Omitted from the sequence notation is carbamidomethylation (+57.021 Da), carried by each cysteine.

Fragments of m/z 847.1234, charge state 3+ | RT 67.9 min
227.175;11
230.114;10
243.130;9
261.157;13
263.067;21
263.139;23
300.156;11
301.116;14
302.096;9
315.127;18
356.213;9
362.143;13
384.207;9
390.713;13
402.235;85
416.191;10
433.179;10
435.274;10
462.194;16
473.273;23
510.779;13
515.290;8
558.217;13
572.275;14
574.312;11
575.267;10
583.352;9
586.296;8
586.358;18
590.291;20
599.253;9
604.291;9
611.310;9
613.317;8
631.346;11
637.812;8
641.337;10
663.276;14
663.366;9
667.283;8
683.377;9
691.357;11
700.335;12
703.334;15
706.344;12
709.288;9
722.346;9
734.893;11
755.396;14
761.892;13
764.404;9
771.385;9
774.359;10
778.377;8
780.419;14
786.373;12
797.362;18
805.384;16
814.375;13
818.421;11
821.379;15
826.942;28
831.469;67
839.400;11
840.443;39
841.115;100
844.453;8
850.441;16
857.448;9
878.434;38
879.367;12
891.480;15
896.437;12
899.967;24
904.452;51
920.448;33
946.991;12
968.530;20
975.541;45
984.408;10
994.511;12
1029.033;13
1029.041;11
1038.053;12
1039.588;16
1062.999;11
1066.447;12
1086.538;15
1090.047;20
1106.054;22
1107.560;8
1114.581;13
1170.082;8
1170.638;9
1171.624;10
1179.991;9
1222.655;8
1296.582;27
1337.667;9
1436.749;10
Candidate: QADFKPVLDELLTTHPGLEFLR (90%)
Modified residues: none; Molecular formula: C117H183N29O34; Monoisotopic mass: 2538.3482 Da; Share of listed intensity explained: 21%; Backbone bonds with an ion: 7 of 21; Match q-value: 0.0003; Precursor neutral mass: 2538.348 Da; Order not shown by the fragments: Q1-D3, P6-L12, P16-E19, F20-R22
Fragment annotation: y3 +FLR = 435.274, y7 = 831.469, y8 +H = 968.530, y10 +TT = 1170.638, y17^2+ = 975.541, y18^2+ +K = 1039.588, b3 +QAD = 315.127, b4 +F = 462.194, b5 +K = 590.291, b5-H2O = 572.275, parent-H2O^3+ = 841.115, int. GLE = 300.156

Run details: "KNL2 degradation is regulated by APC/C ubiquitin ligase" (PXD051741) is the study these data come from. The sample was prepared from Arabidopsis thaliana. Sample conditions: extract: IgG bead affinity purification, in-gel tryptic digest. Proteolysis was carried out with trypsin. The mass spectrometer used for acquisition was maXis.